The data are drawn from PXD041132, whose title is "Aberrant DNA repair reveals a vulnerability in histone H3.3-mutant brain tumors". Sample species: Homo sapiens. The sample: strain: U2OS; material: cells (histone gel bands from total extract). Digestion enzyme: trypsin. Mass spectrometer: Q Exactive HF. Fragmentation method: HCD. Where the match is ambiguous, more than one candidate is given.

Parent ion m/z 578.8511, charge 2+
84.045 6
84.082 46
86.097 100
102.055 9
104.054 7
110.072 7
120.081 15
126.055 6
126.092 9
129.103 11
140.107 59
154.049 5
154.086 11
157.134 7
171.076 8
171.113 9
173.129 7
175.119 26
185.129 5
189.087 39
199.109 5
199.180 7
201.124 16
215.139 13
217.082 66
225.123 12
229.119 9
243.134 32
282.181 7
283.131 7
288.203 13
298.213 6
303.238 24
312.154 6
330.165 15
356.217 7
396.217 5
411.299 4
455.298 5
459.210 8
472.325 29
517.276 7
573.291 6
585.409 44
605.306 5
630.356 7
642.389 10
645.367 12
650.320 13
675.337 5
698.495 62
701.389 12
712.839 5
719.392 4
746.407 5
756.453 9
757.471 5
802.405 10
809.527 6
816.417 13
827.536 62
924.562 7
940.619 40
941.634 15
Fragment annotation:
84.045: imm. E-H2O
86.097: imm. L/I
102.055: imm. E
175.119: y1+
189.087: a2+
215.139: internal-EL-CO
217.082: b2+
225.123: internal-EL-H2O
243.134: internal-EL
288.203: y2+
298.213: internal-LK(prop)
312.154: b3-H2O+
330.165: b3+
356.217: internal-LEL
411.299: internal-LLK(prop)
455.298: y3-NH3+
459.210: b4+
472.325: y3+
585.409: y4+
698.495: y5+
809.527: y6-H2O+
827.536: y6+
940.619: y7+
Candidate peptides:
1. SELELLK(prop)LR	0.90
Chemical formula: C52H93N13O16
Calculated monoisotopic mass: 1155.6863 Da
Share of listed intensity explained: 58%
Bond coverage: 7 of 8
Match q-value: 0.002
Taxon: Homo sapiens
Precursor neutral mass: 1155.688 Da